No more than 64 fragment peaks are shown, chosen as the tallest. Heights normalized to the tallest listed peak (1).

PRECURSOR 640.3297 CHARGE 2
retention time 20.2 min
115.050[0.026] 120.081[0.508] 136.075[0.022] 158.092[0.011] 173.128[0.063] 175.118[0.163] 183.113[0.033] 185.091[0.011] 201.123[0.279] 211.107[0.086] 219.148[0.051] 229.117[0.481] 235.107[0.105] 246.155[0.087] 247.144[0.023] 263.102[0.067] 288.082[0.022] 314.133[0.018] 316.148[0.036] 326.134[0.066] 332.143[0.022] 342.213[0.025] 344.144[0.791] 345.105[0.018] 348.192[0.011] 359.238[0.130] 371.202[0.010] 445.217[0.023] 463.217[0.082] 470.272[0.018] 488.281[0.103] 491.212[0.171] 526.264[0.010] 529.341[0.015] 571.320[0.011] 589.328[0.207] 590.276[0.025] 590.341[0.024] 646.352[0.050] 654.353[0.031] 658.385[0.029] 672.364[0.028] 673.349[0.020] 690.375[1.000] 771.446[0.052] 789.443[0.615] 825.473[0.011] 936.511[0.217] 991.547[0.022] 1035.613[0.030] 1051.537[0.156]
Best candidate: (fo)-SIDFVTTEIAR - 0.80; else S(fo)IDFVTTEIAR - 0.10
Positional isomers that this scan does not fully resolve.
From protein: Protein disulfide-isomerase 1 (pdi1, Q86IA3); Taxon: Dictyostelium discoideum; Neutral mass: 1278.645 Da
Fragment annotation, assuming the first: immonium F (120.081), y1-17 (158.092), y1 (175.118), a2 (201.123), b2-18 (211.107), int(FV-28) (219.148), b2 (229.117), int(DF-28) (235.107), y2 (246.155), int(FV) (247.144), int(DF) (263.102), int(TTE-18) (314.133), a3 (316.148), b3-18 (326.134), int(TTE) (332.143), y3-17 (342.213), b3 (344.144), int(FVT) (348.192), y3 (359.238), a4 (463.217), y4-18 (470.272), y4 (488.281), b4 (491.212), y5-18 (571.320), y5 (589.328), b5 (590.276), y6-18 (672.364), y6-17 (673.349), y6 (690.375), y7 (789.443), y8 (936.511), y9 (1051.537)

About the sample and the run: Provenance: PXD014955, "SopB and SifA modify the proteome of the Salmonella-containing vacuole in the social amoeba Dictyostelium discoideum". Organisms in this study: Dictyostelium discoideum and Salmonella enterica subsp. enterica serovar Typhimurium str. 14028S. Conditions of this sample: fraction: gel slice 7. Protein digestion was performed with trypsin. Instrument = Q Exactive; fragmentation = HCD.